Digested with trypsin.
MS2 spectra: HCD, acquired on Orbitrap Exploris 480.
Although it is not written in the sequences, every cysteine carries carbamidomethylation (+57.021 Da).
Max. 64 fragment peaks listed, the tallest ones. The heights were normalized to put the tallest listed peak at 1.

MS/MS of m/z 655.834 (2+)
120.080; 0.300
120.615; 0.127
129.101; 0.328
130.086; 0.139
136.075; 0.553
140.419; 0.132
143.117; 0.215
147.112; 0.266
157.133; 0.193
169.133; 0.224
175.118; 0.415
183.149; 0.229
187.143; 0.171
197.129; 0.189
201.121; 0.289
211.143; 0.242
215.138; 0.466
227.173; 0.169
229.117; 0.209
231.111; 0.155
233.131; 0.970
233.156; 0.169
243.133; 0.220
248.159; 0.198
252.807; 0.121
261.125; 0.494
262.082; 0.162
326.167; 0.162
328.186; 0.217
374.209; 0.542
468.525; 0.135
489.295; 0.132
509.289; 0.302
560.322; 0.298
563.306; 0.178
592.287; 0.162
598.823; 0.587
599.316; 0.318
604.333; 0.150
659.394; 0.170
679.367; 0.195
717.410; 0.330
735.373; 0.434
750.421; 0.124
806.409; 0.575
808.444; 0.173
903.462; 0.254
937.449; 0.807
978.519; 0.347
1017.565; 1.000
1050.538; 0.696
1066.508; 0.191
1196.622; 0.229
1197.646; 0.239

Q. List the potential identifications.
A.
1) M(ox)ILMAGDQLFR | confident

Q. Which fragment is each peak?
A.
- 120.08: imm(F)
- 175.12: y1+
- 197.13: b2-CH4SO+
- 233.13: a2+
- 261.13: b2+
- 374.21: b3+
- 735.37: y6+
- 806.41: y7+
- 937.45: y8+
- 1050.54: y9+

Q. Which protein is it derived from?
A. Dipeptidyl Peptidase Four (IV) family (dpf-3, H2KZK7), residues 168 to 178.

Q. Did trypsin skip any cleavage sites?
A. No missed cleavages.

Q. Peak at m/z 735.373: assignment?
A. The peak at m/z 735.373 comes from y6+, that is, the last 6 residues (GDQLFR), charge 1+.

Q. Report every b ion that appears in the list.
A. b2 and b3.